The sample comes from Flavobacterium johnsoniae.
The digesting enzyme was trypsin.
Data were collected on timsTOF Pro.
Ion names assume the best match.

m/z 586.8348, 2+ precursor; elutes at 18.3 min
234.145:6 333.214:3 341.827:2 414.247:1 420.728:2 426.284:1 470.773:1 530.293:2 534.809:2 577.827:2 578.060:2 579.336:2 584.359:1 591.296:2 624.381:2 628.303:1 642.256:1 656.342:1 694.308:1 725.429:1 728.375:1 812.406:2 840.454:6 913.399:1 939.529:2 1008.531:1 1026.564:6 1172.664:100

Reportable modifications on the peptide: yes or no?
No, there is none to report.

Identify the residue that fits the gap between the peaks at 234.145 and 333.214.
Subtraction gives 99.069, which matches the residue mass of valine (V) (99.068).

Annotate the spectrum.
y2 234.145; y3 333.214; y10^2 530.293; b4 414.247; b6 624.381; b7 725.429; b8 840.454; b8^2 420.728; b9 939.529; b10 1026.564; b10-18 1008.531; precursor-18^2 577.827; precursor 1172.664

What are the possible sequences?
{"IGSRPLTDVSK": "99%"}

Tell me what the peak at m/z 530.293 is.
It is y10^2 at m/z 530.293: the last 10 residues (GSRPLTDVSK), charge 2+.

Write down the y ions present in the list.
y2, y3 and y10.

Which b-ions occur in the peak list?
b4, b6, b7, b8, b9 and b10.

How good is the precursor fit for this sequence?
Using the theoretical m/z of 586.8353, one obtains an error of -0.9 ppm.